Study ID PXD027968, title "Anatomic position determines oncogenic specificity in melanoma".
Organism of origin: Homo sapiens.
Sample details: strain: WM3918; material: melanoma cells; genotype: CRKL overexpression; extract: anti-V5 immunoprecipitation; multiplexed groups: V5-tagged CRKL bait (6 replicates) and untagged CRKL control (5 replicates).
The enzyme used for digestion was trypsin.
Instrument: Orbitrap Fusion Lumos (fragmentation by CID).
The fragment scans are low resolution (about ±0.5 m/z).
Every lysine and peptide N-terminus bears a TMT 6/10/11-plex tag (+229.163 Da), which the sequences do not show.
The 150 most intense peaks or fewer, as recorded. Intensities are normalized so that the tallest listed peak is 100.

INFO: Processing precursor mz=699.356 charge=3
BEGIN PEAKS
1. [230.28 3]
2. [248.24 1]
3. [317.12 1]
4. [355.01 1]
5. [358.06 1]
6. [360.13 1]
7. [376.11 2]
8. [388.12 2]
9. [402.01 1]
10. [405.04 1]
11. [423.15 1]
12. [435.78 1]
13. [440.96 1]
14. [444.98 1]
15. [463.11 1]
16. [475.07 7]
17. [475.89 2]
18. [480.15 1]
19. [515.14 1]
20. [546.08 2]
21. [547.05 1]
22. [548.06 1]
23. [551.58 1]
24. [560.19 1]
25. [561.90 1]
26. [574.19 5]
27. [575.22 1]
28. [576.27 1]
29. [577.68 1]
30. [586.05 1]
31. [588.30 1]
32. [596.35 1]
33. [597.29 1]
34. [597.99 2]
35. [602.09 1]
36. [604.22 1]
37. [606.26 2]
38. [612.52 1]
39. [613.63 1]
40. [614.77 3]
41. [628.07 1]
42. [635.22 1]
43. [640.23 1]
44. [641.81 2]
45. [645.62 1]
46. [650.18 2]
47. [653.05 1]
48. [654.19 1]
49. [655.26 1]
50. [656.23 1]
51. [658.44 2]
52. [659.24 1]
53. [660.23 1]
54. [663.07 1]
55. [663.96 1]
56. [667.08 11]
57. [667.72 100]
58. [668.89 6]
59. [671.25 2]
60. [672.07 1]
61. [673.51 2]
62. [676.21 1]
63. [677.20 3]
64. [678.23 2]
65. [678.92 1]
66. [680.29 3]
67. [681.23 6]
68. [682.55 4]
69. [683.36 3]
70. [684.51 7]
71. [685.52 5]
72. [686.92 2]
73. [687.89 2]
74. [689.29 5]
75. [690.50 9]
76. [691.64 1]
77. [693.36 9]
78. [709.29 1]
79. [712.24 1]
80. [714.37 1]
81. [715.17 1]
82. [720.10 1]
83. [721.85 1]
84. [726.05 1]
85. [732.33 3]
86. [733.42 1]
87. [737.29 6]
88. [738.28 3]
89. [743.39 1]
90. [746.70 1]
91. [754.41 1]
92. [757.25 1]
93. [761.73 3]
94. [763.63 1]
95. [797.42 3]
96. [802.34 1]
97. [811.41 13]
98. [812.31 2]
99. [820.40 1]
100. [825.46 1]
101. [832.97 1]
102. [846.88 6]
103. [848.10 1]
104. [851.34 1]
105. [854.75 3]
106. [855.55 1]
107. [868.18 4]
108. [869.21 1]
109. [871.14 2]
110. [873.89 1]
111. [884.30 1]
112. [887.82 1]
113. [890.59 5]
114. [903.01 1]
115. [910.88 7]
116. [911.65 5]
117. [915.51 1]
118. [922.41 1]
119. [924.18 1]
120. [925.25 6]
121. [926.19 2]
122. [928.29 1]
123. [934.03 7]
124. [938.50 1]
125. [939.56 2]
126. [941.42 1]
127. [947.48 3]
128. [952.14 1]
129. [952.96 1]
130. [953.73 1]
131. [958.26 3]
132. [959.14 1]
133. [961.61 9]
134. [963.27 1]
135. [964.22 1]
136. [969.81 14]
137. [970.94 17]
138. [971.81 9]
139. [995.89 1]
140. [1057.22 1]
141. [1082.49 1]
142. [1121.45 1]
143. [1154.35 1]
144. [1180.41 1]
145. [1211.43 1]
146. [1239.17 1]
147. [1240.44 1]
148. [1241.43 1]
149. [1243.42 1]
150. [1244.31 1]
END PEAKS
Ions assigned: 388.12 = b2; 475.07 = y4; 475.89 = y4 M+1; 574.19 = b3; 575.22 = b3 M+1; 614.77 = y11 2+; 680.29 = y12 2+; 693.36 = precursor-H2O 3+; 732.33 = y6; 733.42 = y6 M+1; 737.29 = b4; 738.28 = b4 M+1; 761.73 = y13 2+; 811.41 = b12 2+; 846.88 = b13 2+; 854.75 = y14 2+; 868.18 = b5; 869.21 = b5 M+1; 910.88 = b14 2+; 925.25 = b6; 926.19 = b6 M+1; 958.26 = y8-NH3; 959.14 = y8-NH3 M+1; 961.61 = b15 2+
Best candidate: SAWYMGPVSRQEAQTR
Posterior probability: 99%
PTMs: only the fixed ones | Chemical formula: C88[13C]4H143N26[15N]O27S | Theoretical neutral mass: 2095.0472 Da | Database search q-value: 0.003 | Source protein: Crk-like protein (CRKL, P46109) | Location: 12-27 | Stretches of unproven order: S1-A2, P7-R10, Q11-E12